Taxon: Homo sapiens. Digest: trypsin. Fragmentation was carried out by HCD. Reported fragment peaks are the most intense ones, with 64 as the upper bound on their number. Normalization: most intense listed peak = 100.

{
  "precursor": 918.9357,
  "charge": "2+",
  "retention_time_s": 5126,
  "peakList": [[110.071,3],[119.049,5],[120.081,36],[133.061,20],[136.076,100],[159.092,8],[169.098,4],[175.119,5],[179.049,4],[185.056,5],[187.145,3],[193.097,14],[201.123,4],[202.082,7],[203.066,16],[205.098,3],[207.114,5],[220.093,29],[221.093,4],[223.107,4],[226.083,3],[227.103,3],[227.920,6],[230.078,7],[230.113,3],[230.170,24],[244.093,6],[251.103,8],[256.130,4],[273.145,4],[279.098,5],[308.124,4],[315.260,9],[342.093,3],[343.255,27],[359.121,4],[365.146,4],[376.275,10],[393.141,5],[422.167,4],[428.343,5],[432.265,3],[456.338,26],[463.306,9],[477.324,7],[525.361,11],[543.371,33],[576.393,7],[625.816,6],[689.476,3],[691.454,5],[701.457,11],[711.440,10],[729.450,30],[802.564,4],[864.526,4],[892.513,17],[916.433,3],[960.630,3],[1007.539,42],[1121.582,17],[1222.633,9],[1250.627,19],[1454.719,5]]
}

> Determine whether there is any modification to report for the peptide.
Yes, as follows: a TMT 6/10/11-plex tag on the N-terminus.

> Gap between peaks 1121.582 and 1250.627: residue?
A difference of 129.045 is observed; it matches glutamate (E), residue mass 129.043.

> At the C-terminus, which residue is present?
N, that is, asparagine.

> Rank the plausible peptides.
(+229.16)-LISWYDNEFGYSN, probability 0.99

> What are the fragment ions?
133.061 -> y1, 220.093 -> y2, 343.255 -> b1, 456.338 -> b2, 543.371 -> b3, 729.450 -> b4, 892.513 -> b5, 1007.539 -> b6, 1121.582 -> b7, 1250.627 -> b8, 1454.719 -> b10, 202.082 -> y2-H2O, 203.066 -> y2-NH3, 365.146 -> y3-H2O, 422.167 -> y4-H2O, 525.361 -> b3-H2O, 711.440 -> b4-H2O, 315.260 -> a1, 428.343 -> a2, 701.457 -> a4, 1222.633 -> a8, 193.097 -> internal GY-CO, 201.123 -> internal IS, 205.098 -> internal FG, 221.093 -> internal GY, 223.107 -> internal YS-CO, 226.083 -> internal NE-H2O, 230.078 -> internal DN, 244.093 -> internal NE, 251.103 -> internal YS, 279.098 -> internal YD, 308.124 -> internal GYS, 359.121 -> internal DNE, 393.141 -> internal YDN, 120.081 -> immonium F, 136.076 -> immonium Y, 159.092 -> immonium W, 230.170 -> cleaved tag

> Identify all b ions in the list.
b1, b2, b3, b4, b5, b6, b7, b8 and b10.